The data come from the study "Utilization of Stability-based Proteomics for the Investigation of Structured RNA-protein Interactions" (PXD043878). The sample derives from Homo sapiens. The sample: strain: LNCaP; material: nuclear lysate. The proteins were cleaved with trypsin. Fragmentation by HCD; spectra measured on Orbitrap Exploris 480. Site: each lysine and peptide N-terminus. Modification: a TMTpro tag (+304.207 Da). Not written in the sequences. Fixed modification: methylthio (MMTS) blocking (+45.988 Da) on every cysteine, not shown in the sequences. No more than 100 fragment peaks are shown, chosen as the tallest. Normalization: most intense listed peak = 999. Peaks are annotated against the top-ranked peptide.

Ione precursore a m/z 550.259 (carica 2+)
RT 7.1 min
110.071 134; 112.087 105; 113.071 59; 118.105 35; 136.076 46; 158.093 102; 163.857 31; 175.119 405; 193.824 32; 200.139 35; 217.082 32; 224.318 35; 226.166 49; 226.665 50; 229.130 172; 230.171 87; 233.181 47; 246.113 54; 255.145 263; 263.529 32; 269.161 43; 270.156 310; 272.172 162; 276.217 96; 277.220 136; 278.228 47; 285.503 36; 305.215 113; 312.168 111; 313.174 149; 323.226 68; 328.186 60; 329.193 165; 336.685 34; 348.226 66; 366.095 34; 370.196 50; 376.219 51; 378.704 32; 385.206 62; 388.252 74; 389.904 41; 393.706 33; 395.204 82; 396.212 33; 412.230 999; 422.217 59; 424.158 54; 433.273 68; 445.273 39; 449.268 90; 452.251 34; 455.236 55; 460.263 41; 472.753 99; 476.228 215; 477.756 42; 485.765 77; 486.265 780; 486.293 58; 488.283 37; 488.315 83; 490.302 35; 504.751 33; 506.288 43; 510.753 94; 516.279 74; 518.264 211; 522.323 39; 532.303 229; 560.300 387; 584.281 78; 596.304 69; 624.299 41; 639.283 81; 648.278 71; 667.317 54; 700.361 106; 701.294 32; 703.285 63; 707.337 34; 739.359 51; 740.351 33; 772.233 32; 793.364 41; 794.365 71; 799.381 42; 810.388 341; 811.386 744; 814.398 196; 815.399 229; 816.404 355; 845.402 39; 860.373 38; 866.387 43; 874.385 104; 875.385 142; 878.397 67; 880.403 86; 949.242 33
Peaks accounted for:
175.12 y(1)
272.17 y(2)
329.19 y(3)
476.23 y(4)
648.28 y(6)
452.25 b(1)
624.30 b(3)
158.09 y(1)-NH3
255.15 y(2)-NH3
312.17 y(3)-NH3
412.23 y(4)-CH4SO
584.28 y(6)-CH4SO
445.27 b(2)-CH4SO
560.30 b(3)-CH4SO
707.34 b(4)-CH4SO
596.30 a(3)
518.26 prec-CH4SO^2
112.09 immonium R-NH3
305.22 intact tag
Best hit: M(+15.99)GDM(+15.99)GPR (probable)
Formula: C37[13C]7H75N11[15N]2O15S2 | Share of listed intensity explained: 32% | Cleavages seen: 5 of 6 | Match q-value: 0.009 | Protein's organism: Homo sapiens | Neutral mass: 1098.503 Da | Residues the ladder does not order: G2-D3